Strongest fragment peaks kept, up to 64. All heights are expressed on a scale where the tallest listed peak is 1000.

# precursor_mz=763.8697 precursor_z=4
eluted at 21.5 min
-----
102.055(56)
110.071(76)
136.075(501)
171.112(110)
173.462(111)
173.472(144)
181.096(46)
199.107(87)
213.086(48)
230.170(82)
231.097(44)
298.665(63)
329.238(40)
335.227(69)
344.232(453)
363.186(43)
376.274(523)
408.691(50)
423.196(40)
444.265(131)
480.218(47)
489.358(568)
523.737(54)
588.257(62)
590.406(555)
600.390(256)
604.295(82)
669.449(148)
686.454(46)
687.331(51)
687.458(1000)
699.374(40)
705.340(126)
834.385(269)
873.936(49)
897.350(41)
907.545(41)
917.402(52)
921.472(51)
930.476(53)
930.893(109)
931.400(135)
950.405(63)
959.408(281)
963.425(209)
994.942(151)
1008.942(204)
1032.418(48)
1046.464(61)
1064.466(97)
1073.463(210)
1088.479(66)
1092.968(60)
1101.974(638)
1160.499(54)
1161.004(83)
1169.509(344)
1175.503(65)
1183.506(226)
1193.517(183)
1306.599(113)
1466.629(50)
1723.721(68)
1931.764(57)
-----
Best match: (+229.16)-VDC(+57.02)TEETELC(+57.02)QEHGVEGYPTLK(+229.16)
Posterior probability: 0.99
Modified residues: a TMT 6/10/11-plex tag on the N-terminus, carbamidomethylation on C3, carbamidomethylation on C10 and a TMT 6/10/11-plex tag on K22
Precursor error: -2.4 ppm
Explained intensity: 82%
From protein: Protein disulfide-isomerase (CTHT_0067360, G0SGS2)
Location: 77-98
Protein's organism: Chaetomium thermophilum
Measured neutral mass: 3051.450 Da
Stretches of unproven order: Q11-E12
Peak annotations: 376.27 y1, 489.36 y2, 590.41 y3, 687.46 y4, 344.23 y4++, 907.55 y6, 873.94 y13++, 930.48 y14++, 329.24 b1, 444.27 b2, 604.30 b3, 705.34 b4, 834.39 b5, 963.43 b6, 1064.47 b7, 1193.52 b8, 1306.60 b9, 1466.63 b10, 1723.72 b12, 930.89 b13++, 959.41 b14++, 1008.94 b15++, 1073.46 b16++, 1101.97 b17++, 1183.51 b18++, 669.45 y4-H2O, 335.23 y4-H2O++, 921.47 y14-H2O++, 687.33 b4-H2O, 1046.46 b7-H2O, 1175.50 b8-H2O, 950.41 b14-H2O++, 1092.97 b17-H2O++, 171.11 PT-CO internal, 181.10 PT-H2O internal, 199.11 PT internal, 213.09 TE-H2O internal, 231.10 TE internal, 423.20 EHGV internal, 102.06 imm. E, 110.07 imm. H, 136.08 imm. Y, 230.17 intact tag, 931.40 b13++ iso1

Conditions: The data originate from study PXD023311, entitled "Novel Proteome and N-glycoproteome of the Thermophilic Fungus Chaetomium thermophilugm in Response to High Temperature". Organism of origin: Thermochaetoides thermophila. Experimental condition: strain: CGMCC 3.17990; material: mycelium; medium: CCM medium; time: 3 days growth; temperature: 30, 50 and 55 °C mixed in one TMT set; fraction: 3. Proteolysis: trypsin. Instrument: Q Exactive Plus; fragmentation: HCD.